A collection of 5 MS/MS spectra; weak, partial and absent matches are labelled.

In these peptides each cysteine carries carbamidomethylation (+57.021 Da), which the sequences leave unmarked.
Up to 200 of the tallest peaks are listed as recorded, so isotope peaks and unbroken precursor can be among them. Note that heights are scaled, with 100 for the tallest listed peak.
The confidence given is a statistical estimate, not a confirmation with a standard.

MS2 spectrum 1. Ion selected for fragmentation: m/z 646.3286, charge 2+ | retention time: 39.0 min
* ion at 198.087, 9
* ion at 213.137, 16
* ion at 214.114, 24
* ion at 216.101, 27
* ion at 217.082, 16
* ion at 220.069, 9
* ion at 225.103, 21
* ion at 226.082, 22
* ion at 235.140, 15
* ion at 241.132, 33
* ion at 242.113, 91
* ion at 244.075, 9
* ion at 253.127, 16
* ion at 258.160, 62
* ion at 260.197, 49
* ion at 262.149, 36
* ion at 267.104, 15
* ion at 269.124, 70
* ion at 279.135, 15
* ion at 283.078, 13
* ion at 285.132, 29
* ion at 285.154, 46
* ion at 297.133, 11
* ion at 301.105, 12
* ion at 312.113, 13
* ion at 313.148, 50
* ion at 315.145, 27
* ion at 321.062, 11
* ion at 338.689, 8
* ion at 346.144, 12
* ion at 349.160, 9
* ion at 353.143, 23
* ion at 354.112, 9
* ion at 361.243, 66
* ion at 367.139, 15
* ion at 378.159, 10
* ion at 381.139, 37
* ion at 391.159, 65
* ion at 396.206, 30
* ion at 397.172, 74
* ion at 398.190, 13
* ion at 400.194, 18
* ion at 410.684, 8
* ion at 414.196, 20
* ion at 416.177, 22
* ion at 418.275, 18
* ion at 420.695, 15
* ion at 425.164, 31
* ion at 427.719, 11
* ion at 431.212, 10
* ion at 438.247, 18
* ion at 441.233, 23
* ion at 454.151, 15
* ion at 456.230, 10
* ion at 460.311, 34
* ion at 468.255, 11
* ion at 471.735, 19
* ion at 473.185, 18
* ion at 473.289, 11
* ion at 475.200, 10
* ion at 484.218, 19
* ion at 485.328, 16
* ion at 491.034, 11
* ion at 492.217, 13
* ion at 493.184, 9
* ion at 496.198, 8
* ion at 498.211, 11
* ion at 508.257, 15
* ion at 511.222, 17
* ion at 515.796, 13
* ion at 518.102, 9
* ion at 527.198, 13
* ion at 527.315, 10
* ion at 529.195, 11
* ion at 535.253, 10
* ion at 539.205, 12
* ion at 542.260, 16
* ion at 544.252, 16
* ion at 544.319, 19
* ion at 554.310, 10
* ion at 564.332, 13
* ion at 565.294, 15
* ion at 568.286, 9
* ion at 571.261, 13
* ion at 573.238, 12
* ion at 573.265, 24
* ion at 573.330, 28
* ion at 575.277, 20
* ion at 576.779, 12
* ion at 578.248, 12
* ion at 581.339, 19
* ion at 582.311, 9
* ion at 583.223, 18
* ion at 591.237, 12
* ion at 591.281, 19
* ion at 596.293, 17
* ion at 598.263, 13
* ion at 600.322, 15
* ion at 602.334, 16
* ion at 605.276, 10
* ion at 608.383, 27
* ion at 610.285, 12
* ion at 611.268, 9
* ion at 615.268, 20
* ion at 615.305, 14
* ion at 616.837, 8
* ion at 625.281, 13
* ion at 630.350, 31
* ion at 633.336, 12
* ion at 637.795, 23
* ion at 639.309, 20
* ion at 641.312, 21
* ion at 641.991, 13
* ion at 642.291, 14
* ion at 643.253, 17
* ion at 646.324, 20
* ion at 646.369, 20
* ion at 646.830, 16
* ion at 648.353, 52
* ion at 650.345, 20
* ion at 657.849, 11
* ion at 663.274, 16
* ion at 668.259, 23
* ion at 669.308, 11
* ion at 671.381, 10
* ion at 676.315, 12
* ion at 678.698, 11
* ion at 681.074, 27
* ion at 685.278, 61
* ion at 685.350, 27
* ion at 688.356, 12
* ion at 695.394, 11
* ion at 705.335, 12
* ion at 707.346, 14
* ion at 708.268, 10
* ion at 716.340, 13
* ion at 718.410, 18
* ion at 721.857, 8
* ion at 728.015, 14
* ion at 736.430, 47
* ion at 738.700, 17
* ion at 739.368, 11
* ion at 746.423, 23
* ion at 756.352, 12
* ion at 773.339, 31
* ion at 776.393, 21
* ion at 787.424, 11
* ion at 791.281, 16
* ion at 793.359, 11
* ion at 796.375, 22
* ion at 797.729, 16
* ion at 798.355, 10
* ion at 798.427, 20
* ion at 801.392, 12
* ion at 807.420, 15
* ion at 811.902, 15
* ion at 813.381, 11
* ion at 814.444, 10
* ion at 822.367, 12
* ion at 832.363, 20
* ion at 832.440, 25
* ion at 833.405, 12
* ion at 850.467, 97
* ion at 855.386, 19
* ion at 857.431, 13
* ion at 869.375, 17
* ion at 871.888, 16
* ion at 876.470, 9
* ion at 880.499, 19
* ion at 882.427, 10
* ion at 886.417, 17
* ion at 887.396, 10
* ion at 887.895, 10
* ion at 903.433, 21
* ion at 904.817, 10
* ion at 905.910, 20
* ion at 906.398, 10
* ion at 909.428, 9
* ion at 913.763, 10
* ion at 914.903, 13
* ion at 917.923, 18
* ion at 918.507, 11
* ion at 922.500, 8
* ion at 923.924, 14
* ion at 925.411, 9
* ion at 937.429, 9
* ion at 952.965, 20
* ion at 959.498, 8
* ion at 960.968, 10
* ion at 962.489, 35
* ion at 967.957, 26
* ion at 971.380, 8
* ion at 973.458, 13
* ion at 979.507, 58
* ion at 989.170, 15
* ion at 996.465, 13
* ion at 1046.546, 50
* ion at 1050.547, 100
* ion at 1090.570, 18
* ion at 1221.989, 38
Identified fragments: {"260.197": "y2", "361.243": "y3", "460.311": "y4", "736.430": "y6", "850.467": "y7", "979.507": "y8", "1050.547": "y9", "242.113": "b2", "313.148": "b3", "685.278": "b6", "718.410": "y6-H2O", "962.489": "y8-NH3", "425.164": "b4-NH3", "539.205": "b5-NH3", "668.259": "b6-NH3", "214.114": "a2", "285.154": "a3", "646.324": "precursor²⁺", "391.159": "int(NEF)", "646.830": "precursor²⁺ M+1"}
Proposed sequence: (+26)-TNAENEFVTIK (medium, 80%)
Observed mass: 1290.643 Da

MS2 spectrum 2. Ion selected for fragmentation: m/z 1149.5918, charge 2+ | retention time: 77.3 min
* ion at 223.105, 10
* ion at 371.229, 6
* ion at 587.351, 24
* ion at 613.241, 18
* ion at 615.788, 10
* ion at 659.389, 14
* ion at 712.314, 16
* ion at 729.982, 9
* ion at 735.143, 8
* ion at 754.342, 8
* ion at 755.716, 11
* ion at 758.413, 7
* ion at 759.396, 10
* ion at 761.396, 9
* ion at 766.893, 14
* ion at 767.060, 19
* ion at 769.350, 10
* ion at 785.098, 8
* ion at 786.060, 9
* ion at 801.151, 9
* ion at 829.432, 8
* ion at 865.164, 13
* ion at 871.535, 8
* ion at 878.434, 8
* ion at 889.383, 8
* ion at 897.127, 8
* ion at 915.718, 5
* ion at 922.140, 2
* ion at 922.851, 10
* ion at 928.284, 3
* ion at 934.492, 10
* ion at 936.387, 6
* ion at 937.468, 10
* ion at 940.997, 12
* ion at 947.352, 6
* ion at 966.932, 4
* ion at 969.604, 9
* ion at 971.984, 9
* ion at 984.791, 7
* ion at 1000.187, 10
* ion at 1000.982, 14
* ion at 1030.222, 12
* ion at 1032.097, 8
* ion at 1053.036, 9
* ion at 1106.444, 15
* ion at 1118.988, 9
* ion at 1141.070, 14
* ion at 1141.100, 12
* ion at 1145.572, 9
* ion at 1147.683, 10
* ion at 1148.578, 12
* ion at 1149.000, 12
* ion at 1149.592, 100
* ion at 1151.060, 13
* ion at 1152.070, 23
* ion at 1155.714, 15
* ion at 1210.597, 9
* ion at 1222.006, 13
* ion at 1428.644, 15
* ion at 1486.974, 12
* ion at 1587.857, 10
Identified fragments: {"587.351": "y5", "969.604": "y9", "1155.714": "y11", "613.241": "b5", "712.314": "b6", "769.350": "b7", "1428.644": "b14", "1141.070": "precursor-NH3²⁺", "1149.592": "precursor²⁺"}
Proposed sequence: (+26)-VQDDEVGDGTTSVVVLAGELLR (low, 40%)
Observed mass: 2297.169 Da

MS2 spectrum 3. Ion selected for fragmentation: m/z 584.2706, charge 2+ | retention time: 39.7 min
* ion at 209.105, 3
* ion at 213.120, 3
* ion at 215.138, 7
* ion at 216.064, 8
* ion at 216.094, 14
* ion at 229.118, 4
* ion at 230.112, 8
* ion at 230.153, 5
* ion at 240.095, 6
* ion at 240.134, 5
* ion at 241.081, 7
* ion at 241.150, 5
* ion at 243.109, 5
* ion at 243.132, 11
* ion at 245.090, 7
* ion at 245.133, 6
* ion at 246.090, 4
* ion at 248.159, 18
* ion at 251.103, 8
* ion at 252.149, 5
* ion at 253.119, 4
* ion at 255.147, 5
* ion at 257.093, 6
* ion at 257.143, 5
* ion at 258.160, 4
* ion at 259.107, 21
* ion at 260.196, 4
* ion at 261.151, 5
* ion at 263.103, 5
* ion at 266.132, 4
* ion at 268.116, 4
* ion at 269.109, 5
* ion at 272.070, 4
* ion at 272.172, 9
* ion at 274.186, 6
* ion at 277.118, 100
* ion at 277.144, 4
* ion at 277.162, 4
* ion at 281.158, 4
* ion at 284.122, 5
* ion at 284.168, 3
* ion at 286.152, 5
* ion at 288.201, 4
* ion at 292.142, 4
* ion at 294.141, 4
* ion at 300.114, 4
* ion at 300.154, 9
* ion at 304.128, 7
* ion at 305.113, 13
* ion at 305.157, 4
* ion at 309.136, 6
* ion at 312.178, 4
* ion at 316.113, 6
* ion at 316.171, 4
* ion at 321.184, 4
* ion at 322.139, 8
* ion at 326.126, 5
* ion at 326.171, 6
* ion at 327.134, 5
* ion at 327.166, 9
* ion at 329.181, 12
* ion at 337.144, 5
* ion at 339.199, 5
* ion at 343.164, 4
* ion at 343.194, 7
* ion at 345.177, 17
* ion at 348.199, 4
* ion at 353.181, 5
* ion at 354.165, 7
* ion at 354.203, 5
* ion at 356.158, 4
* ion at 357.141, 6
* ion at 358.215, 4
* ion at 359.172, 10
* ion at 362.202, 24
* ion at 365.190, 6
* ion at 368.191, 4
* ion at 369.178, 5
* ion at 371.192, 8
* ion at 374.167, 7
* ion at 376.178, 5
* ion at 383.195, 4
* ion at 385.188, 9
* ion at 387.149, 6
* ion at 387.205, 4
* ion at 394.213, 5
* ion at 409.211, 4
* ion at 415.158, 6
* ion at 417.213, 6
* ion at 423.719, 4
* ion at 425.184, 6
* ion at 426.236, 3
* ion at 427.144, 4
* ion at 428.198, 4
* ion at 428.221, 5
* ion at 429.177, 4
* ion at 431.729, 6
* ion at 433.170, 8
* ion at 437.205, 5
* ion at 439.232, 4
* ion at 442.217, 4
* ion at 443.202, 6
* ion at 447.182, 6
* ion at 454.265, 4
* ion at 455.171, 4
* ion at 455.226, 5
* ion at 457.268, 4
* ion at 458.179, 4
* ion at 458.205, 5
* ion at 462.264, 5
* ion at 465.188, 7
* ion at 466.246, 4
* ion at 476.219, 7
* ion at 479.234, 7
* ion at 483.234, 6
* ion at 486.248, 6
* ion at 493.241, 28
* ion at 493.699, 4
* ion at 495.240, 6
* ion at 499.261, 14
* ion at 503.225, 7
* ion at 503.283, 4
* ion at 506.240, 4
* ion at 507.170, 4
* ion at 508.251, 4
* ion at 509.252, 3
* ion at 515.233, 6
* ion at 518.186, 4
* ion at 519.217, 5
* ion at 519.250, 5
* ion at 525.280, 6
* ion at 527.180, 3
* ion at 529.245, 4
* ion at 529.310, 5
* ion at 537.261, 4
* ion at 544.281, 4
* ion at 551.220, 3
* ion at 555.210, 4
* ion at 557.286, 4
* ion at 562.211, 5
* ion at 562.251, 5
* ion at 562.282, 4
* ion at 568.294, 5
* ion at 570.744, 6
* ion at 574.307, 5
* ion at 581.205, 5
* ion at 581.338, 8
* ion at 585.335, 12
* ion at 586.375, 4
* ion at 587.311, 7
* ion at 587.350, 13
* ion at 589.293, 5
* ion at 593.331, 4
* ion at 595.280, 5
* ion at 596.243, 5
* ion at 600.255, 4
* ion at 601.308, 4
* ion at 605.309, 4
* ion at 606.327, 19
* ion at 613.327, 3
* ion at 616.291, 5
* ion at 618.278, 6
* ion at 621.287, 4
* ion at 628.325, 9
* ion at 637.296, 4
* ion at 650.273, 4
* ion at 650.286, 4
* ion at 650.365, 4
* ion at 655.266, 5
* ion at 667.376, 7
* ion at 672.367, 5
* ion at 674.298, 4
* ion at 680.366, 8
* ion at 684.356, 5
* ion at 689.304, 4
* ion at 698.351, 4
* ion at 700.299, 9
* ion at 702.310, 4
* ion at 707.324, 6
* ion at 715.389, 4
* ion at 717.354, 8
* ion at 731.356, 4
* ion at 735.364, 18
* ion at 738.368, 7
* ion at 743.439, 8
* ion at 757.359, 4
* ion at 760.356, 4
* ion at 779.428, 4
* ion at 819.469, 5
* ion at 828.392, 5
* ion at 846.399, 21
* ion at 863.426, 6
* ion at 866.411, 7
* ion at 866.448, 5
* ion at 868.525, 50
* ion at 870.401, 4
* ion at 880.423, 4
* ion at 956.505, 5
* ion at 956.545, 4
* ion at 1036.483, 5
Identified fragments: {"248.159": "y2", "362.202": "y3", "493.241": "y4", "606.327": "y5", "735.364": "y6", "368.191": "y6²⁺", "863.426": "y7", "305.113": "b2", "433.170": "b3", "562.211": "b4", "345.177": "y3-NH3", "476.219": "y4-NH3", "589.293": "y5-NH3", "717.354": "y6-H2O", "846.399": "y7-NH3", "415.158": "b3-H2O", "277.118": "a2", "353.181": "int(QEL-H2O)", "359.172": "int(LMN)", "371.192": "int(QEL)"}
Proposed sequence: (+26)-DYQELMNTK (fairly high, 85%)
Theoretical neutral mass: 1166.5278 Da
Explained intensity: 25%
Organism: Homo sapiens
Observed mass: 1166.527 Da
Stretches of unproven order: D1-Y2, T8-K9

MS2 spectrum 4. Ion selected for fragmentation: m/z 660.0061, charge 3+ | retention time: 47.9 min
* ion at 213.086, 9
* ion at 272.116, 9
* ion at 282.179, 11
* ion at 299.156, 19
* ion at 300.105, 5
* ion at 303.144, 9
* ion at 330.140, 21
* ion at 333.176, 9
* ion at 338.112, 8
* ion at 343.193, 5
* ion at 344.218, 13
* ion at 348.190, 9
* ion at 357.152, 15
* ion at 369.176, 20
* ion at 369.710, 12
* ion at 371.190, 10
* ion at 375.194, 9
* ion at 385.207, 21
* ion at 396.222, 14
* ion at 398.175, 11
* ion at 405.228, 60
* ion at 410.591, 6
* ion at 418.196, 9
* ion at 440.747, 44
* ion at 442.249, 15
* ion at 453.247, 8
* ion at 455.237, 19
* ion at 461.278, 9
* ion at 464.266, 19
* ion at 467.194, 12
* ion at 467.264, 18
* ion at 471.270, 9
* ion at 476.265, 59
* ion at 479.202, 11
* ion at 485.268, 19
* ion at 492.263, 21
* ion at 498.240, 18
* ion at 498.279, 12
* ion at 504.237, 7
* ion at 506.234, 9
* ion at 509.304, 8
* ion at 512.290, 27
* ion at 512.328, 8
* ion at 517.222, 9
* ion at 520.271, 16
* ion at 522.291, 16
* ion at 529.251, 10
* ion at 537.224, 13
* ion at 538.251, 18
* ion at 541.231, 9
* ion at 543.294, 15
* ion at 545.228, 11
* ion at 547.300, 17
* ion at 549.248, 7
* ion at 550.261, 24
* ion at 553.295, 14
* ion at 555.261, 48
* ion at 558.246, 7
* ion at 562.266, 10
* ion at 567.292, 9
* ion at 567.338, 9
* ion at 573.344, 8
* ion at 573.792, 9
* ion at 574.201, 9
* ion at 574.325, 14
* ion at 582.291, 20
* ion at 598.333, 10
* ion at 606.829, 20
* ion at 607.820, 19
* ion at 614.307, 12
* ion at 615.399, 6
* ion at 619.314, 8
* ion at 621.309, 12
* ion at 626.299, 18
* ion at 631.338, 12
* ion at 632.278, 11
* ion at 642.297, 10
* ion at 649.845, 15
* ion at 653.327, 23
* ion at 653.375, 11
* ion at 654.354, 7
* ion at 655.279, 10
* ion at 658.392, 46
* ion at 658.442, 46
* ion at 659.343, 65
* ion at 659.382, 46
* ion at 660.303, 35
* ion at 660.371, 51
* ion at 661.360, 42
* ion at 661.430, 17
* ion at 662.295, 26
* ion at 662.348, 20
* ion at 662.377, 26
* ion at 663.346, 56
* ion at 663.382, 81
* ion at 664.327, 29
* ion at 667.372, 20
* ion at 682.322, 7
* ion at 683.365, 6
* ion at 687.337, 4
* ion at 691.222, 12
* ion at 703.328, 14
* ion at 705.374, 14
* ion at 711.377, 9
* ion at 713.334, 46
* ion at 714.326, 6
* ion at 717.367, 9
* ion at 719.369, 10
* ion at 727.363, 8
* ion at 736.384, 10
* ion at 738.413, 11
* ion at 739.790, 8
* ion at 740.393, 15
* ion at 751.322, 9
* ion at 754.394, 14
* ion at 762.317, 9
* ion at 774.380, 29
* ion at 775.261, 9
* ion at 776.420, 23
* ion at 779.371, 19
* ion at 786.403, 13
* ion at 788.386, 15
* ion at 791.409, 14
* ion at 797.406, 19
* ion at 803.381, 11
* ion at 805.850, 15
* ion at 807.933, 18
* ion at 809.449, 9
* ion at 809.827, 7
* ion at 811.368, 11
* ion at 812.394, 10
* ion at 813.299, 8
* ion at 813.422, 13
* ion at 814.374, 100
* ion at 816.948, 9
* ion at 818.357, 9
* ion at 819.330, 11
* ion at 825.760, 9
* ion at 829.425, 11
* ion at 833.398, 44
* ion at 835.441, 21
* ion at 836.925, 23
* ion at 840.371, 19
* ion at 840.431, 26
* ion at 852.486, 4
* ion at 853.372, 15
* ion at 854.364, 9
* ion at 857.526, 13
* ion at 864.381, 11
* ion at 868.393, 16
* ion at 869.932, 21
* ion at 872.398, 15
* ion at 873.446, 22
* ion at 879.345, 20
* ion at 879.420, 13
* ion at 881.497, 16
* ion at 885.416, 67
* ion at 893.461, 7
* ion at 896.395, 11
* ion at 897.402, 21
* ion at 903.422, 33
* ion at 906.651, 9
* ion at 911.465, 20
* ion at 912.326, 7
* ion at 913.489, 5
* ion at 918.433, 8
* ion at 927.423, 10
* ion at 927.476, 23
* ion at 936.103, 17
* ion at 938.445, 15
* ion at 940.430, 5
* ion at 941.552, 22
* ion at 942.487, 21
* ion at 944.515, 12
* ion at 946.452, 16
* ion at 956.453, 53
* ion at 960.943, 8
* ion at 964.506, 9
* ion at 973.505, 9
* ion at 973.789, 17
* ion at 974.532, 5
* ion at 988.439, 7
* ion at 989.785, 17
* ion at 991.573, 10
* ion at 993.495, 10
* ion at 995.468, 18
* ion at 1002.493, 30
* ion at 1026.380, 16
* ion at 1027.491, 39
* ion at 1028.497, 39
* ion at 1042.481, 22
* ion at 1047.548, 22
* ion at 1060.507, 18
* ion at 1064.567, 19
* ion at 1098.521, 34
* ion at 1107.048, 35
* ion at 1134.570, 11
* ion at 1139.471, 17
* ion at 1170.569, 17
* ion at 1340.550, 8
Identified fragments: {"498.240": "y4", "555.261": "y5", "626.299": "y6", "713.334": "y7", "814.374": "y8", "885.416": "y9", "956.453": "y10", "1027.491": "y11", "1098.521": "y12", "282.179": "b3", "396.222": "b4", "667.372": "b7", "738.413": "b8", "809.449": "b9", "868.393": "y9-NH3", "938.445": "y10-H2O", "1028.497": "y11 M+1"}
Proposed sequence: PAINSIAAAAAAAATSAGHADR (high, 99%)
Theoretical neutral mass: 1977.0028 Da
Explained intensity: 16%
Observed mass: 1976.996 Da
Stretches of unproven order: P1-I3, S5-A7, H19-R22

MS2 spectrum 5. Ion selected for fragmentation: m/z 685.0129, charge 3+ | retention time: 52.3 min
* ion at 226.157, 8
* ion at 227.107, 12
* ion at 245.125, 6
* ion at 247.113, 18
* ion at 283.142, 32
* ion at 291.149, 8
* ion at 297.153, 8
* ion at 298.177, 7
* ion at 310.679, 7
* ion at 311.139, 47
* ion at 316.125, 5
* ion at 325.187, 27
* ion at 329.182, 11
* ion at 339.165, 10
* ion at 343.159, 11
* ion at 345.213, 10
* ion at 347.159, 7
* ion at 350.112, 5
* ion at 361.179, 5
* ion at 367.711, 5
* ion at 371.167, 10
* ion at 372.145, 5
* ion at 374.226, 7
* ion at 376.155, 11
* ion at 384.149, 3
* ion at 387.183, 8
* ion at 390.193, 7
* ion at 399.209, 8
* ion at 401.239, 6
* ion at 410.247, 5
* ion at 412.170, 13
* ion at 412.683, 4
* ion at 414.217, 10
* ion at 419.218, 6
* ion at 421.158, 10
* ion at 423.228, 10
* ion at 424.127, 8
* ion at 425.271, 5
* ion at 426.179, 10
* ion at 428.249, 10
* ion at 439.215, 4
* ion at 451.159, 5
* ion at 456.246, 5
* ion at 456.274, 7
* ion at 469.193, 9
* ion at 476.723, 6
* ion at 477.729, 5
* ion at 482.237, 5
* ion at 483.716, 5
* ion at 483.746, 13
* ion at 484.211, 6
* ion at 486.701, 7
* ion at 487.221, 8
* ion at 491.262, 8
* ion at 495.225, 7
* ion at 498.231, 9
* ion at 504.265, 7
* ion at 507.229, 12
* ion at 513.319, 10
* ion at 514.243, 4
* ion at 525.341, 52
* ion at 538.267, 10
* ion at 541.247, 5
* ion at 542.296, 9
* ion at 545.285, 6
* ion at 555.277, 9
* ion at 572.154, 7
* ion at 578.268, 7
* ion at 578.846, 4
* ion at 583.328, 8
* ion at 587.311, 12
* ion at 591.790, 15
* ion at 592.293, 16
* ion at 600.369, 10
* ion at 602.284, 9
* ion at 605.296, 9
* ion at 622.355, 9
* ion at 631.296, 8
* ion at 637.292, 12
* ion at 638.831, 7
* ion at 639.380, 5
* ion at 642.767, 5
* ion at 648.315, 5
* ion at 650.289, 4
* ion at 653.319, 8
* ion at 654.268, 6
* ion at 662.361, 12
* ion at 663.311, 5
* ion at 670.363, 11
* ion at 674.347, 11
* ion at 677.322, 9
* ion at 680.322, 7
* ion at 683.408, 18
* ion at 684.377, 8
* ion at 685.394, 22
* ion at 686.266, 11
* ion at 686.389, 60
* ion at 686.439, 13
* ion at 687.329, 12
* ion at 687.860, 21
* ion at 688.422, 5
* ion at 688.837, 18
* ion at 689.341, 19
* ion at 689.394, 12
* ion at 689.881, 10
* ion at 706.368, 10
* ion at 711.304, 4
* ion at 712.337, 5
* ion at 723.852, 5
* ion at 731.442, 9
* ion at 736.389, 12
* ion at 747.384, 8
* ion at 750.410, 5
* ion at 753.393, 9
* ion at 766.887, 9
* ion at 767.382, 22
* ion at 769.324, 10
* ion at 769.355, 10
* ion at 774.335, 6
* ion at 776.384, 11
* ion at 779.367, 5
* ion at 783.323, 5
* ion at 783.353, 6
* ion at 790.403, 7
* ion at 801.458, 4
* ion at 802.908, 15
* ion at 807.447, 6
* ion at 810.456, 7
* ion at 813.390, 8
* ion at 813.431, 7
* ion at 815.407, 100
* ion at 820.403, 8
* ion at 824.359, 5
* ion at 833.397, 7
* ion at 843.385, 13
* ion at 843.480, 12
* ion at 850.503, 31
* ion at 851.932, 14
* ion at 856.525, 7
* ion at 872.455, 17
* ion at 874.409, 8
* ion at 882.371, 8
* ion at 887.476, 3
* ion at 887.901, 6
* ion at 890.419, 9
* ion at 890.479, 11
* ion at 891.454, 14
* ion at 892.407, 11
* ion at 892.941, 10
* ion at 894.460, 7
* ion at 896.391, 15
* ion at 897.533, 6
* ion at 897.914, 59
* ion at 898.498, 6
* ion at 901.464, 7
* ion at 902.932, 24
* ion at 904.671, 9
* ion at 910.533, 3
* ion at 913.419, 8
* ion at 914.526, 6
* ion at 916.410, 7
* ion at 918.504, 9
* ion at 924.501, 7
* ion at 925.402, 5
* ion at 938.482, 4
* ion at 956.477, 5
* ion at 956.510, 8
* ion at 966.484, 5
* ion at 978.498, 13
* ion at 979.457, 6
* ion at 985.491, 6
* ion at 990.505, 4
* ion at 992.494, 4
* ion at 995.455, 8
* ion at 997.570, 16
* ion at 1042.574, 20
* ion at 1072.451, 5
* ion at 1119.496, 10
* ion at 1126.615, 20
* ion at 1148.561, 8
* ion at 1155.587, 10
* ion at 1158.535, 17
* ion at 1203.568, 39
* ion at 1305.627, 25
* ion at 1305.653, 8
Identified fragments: {"504.265": "y4", "689.394": "y6", "1305.627": "y11", "653.319": "y11²⁺", "688.837": "y12²⁺", "766.887": "y14²⁺", "815.407": "y15²⁺", "311.139": "b2", "680.322": "y12-NH3²⁺", "956.477": "b9-NH3", "283.142": "a2", "689.341": "y12²⁺ M+1"}
Proposed sequence: FYLPGVAPQDFEKGDELK (fairly high, 85%)
Theoretical neutral mass: 2052.0204 Da
Explained intensity: 14%
Observed mass: 2052.017 Da
Stretches of unproven order: F1-Y2, G5-V6, P8-E12, K13-G14, D15-K18

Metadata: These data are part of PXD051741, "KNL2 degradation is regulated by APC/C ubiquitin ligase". The origin of the sample is Arabidopsis thaliana. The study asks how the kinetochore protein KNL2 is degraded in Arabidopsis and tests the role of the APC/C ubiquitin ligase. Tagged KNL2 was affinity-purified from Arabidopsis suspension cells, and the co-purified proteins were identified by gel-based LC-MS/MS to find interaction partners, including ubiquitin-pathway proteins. Proteolytic enzyme: trypsin. Instrument used: maXis.